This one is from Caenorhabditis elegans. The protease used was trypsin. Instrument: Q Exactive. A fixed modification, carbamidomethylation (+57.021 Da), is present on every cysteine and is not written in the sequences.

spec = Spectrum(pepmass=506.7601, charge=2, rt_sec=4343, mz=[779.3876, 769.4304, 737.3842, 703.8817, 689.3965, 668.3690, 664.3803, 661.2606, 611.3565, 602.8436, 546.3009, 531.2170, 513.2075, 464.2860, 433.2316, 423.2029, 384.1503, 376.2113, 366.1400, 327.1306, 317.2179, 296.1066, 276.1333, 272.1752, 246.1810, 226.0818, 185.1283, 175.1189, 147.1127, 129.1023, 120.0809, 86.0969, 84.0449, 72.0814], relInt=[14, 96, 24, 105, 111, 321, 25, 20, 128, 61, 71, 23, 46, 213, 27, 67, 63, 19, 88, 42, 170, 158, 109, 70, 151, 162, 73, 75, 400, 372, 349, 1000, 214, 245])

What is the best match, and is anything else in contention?
ENTGFFAVK - confident

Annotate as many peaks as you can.
72.0814 immonium V
84.0449 immonium E-H2O
120.0809 immonium F
129.1023 y1-H2O
147.1127 y1
226.0818 b2-H2O
246.1810 y2
317.2179 y3
327.1306 b3-H2O
376.2113 y7-H2O++
384.1503 b4-H2O
423.2029 GFFA internal
433.2316 y8-H2O++
464.2860 y4
531.2170 b5-H2O
611.3565 y5
769.4304 y7

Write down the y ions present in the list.
y1, y2, y3, y4, y5 and y7.

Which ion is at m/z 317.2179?
m/z 317.2179 = y3; the last 3 residues (AVK), charge 1+.

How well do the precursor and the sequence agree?
Calculated m/z 506.7585 implies an error of +3.1 ppm.